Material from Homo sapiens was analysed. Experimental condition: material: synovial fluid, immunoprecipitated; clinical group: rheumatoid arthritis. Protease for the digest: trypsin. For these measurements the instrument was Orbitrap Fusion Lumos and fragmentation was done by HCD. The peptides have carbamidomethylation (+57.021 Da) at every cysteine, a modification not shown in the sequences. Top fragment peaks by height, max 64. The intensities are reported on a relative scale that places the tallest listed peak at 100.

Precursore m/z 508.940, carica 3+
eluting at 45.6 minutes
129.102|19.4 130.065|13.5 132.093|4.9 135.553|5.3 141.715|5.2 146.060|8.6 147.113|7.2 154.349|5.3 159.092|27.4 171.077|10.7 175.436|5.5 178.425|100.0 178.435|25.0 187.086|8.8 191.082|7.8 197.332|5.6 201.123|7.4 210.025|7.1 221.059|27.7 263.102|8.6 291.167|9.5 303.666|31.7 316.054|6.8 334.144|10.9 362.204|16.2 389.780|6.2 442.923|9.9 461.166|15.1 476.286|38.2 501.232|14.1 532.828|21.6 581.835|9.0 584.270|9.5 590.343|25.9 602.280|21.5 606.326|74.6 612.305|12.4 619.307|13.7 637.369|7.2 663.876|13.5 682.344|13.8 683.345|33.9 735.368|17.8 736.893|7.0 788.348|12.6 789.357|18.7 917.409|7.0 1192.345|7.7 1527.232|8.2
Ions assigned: y8(2+) = 476.286, y10(2+) = 590.343, y9(2+) = 532.828, y1-H2O = 129.102, b4 = 461.166, y11(2+) = 663.876, a2 = 171.077, y11(3+) = 442.923, y10-NH3(2+) = 581.835, y5 = 637.369, y1 = 147.113
Possible sequences:
1) [Gln->pyro-Glu]-QSFDLSVKAQYKK 0.99
Modified residues: cyclisation to pyroglutamate on the N-terminus
Bond coverage: 6 of 12
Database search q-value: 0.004
Order not fixed by the main ion series: Q1-S2, S6-K8, A9-K12
Likely co-fragmented peptide: KAADDTWEPFASGK/3 at m/z 508.24, with y3 = 291.167, y4 = 362.204, b5 = 501.232, b6 = 602.280, y6 = 606.326, y7 = 735.368